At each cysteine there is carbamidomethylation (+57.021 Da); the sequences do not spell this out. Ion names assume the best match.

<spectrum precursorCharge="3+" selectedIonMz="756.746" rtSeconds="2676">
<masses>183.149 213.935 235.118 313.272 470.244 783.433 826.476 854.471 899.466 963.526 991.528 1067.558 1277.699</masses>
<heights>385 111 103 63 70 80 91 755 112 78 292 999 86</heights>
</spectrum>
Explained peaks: 470.24: y4; 899.47: y9; 1067.56: y11; 1277.70: y13; 783.43: b7; 854.47: b8; 991.53: b9; 826.48: a8; 235.12: HP internal
Top candidate: VLRDDLAAHPLPAGTTGIGHTR
Certainty: 90%
Chemical formula: C98H162N32O30 | Calculated mass: 2267.2135 Da | Matched intensity: 80% | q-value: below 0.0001 | Stretches of unproven order: V1-A7, P10-L11, P12-A13, G14-I18, G19-R22

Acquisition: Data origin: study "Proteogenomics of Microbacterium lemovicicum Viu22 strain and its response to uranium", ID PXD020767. The biological source of the sample is Microbacterium sp. LEw-1055. The sample: strain: Viu22. Digestion enzyme: trypsin. Instrument for these spectra: Q Exactive HF.